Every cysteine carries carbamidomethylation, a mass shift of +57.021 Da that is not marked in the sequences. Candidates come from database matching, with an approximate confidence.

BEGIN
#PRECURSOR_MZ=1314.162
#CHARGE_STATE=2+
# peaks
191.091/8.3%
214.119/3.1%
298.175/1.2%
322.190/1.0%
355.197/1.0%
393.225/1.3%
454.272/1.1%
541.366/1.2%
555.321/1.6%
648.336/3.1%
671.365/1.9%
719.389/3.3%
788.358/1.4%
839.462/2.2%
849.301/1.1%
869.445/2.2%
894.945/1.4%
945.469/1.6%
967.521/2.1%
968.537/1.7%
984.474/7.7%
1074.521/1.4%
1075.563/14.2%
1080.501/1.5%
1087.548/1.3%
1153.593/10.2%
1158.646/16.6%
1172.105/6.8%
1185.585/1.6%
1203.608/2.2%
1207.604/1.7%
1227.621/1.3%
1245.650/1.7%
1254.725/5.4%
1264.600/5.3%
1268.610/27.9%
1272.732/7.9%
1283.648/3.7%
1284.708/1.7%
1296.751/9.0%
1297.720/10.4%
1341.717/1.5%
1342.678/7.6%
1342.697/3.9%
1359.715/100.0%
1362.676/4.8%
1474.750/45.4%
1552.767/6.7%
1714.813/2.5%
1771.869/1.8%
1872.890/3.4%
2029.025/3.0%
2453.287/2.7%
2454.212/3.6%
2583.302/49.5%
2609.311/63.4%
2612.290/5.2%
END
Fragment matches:
  322.19 y2
  393.23 y3
  719.39 y7
  1075.56 y11
  1359.72 y13
  1474.75 y14
  894.95 y18^2+
  945.47 y19^2+
  1172.11 y24^2+
  1207.60 y25^2+
  214.12 b3
  839.46 b10
  967.52 b12
  1153.59 b14
  1268.61 b15
  1552.77 b17
  1341.72 y13-18
  1342.68 y13-17
  1714.81 y17-17
  1771.87 y18-17
  1872.89 y19-17
  298.18 PVT internal
  355.20 PVTG internal
  454.27 PVTGV internal
Leading candidate: GGVAPVTGVTGAADDQRPTGTGPTAAFR, 90%
Mods: none
Explained intensity: 51%
Backbone bonds with an ion: 11 of 27
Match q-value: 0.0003
Order taken from the database: G1-V3, P5-V9, G11-A12, A13-D14, Q16-R17, P18-T21, G22-A25, F27-R28

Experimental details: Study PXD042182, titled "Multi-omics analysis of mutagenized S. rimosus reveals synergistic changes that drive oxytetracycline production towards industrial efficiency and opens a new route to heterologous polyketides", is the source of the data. The material is from Streptomyces rimosus subsp. rimosus. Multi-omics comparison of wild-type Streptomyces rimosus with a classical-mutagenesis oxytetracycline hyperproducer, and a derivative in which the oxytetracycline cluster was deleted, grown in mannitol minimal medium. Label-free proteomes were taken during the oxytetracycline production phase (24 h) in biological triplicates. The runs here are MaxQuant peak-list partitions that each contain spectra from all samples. Digestion enzyme: trypsin. The experiment used Q Exactive HF as its mass spectrometer. The peak lists were processed by MaxQuant, which moves fragments of known charge to their 1+ m/z.